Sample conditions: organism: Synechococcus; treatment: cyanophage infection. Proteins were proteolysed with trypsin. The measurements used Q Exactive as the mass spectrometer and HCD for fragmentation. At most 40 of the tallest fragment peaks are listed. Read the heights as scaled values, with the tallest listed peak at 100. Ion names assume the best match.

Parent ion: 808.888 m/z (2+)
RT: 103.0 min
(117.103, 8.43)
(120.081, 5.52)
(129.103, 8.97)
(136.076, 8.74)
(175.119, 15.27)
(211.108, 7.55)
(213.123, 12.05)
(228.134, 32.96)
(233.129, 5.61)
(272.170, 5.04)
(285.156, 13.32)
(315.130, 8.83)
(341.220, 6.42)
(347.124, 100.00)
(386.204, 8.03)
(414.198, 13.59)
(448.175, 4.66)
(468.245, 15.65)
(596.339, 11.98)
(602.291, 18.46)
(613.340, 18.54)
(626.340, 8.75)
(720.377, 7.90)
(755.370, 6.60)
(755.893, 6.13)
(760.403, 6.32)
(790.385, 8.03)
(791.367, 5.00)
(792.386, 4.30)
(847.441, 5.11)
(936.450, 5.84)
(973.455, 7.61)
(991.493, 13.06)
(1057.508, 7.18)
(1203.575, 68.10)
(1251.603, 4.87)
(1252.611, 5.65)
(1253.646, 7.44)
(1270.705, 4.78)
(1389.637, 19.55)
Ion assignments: 175.119 y1; 613.340 y6; 760.403 y7; 847.441 y8; 991.493 y10; 1203.575 y12; 602.291 y12²⁺; 1389.637 y14; 228.134 b2; 285.156 b3; 414.198 b4; 211.108 b2-NH3; 386.204 a4; 315.130 internal-QGE; 347.124 internal-DGSS; 120.081 immonium F
Suggested sequence: VQGEPDGSSFPNGGIR
Conf.: near certain, 99%
Formula: C68H105N21O25; Theoretical neutral mass: 1615.7590 Da; Matched intensity: 67%; Bond coverage: 8 of 15; Observed mass: 1615.761 Da; Specificity: one end was not made by the enzyme; Order not fixed by the main ion series: V1-Q2, P5-D6, G7-S8, P11-I15